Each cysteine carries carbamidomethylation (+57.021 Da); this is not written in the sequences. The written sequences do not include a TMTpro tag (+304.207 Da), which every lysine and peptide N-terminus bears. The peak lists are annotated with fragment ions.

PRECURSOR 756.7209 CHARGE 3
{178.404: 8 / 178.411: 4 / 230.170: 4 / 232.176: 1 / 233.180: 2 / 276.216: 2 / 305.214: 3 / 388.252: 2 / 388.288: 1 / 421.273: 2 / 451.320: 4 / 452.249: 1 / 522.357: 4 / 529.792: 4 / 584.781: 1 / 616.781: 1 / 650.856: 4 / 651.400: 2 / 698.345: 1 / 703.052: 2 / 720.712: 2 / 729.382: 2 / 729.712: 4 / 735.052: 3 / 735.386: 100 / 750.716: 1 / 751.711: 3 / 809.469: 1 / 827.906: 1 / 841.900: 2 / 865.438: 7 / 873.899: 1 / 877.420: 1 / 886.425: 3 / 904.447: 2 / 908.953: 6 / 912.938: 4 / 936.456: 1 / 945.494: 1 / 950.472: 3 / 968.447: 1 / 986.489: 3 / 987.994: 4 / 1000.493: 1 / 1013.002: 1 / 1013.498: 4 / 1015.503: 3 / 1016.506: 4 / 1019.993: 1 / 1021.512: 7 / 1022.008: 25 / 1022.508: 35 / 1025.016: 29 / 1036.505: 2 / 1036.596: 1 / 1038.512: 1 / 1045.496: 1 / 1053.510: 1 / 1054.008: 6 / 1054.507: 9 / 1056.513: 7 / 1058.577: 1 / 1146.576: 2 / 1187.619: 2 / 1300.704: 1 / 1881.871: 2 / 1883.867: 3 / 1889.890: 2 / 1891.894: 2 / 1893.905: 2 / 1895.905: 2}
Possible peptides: unknown

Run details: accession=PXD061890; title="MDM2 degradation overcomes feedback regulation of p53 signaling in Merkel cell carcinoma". Source organism: Homo sapiens. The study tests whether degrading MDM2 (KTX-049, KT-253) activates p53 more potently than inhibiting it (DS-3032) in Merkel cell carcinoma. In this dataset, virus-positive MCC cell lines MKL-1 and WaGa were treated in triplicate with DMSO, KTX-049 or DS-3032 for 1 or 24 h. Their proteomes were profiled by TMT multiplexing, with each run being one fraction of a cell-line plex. Protease: trypsin. Data were collected with HCD fragmentation on Orbitrap Fusion Lumos.